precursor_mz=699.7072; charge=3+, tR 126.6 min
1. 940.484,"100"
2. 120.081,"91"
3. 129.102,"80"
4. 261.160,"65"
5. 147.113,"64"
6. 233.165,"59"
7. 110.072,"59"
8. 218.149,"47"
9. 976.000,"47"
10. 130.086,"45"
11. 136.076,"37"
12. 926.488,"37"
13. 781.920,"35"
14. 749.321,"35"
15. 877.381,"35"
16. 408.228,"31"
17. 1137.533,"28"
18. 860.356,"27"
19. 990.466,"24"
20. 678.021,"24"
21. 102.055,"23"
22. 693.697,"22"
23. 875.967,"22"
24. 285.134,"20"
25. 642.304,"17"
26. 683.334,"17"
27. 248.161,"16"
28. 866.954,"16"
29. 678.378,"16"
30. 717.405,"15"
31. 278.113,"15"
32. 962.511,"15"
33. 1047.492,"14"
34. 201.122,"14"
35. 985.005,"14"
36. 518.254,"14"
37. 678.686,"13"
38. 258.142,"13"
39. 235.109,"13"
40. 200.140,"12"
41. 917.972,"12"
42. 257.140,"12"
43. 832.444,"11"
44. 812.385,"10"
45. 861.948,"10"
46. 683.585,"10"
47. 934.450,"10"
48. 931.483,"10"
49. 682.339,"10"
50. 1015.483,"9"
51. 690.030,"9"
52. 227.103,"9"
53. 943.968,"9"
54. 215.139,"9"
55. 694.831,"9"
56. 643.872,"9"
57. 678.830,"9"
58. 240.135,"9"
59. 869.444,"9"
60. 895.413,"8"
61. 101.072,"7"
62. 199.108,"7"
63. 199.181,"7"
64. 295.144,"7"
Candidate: NSARIIRTAVFGFETSEAK 90%
Modified residues: none
Calculated mass: 2096.1015 Da
Precursor error: -0.8 ppm
Share of listed intensity explained: 45%
Cleavages seen: 8 of 18
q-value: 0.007
Species: Homo sapiens
Measured neutral mass: 2096.100 Da
Order not fixed by the main ion series: N1-V10, F11-G12
Fragment matches:
1. 940.484,"100" b17^2
2. 120.081,"91" Imm-F
3. 129.102,"80" y1-H2O
4. 261.160,"65" unknown
5. 147.113,"64" y1
6. 233.165,"59" unknown
7. 110.072,"59" unknown
8. 218.149,"47" y2
9. 976.000,"47" b18^2
10. 130.086,"45" y1-NH3
11. 136.076,"37" unknown
12. 926.488,"37" unknown
13. 781.920,"35" b14^2
14. 749.321,"35" unknown
15. 877.381,"35" unknown
16. 408.228,"31" unknown
17. 1137.533,"28" unknown
18. 860.356,"27" unknown
19. 990.466,"24" unknown
20. 678.021,"24" unknown
21. 102.055,"23" Imm-E
22. 693.697,"22" prec-H2O^3
23. 875.967,"22" b16^2
24. 285.134,"20" unknown
25. 642.304,"17" unknown
26. 683.334,"17" unknown
27. 248.161,"16" unknown
28. 866.954,"16" b16-H2O^2
29. 678.378,"16" unknown
30. 717.405,"15" b13^2
31. 278.113,"15" unknown
32. 962.511,"15" unknown
33. 1047.492,"14" unknown
34. 201.122,"14" y2-NH3
35. 985.005,"14" unknown
36. 518.254,"14" y5-NH3
37. 678.686,"13" unknown
38. 258.142,"13" unknown
39. 235.109,"13" unknown
40. 200.140,"12" y2-H2O
41. 917.972,"12" unknown
42. 257.140,"12" unknown
43. 832.444,"11" b15^2
44. 812.385,"10" unknown
45. 861.948,"10" unknown
46. 683.585,"10" unknown
47. 934.450,"10" unknown
48. 931.483,"10" b17-H2O^2
49. 682.339,"10" unknown
50. 1015.483,"9" y9
51. 690.030,"9" unknown
52. 227.103,"9" unknown
53. 943.968,"9" unknown
54. 215.139,"9" unknown
55. 694.831,"9" unknown
56. 643.872,"9" b12^2
57. 678.830,"9" unknown
58. 240.135,"9" unknown
59. 869.444,"9" unknown
60. 895.413,"8" unknown
61. 101.072,"7" unknown
62. 199.108,"7" unknown
63. 199.181,"7" unknown
64. 295.144,"7" unknown

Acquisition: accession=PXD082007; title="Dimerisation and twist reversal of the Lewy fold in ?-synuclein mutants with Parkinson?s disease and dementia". Sampled organism(s): Homo sapiens. Conditions of this sample: material: brain; extract: sarkosyl-insoluble fraction; method: label-free LC-MS/MS, Q Exactive Plus. Enzyme: trypsin. Fragmented using HCD.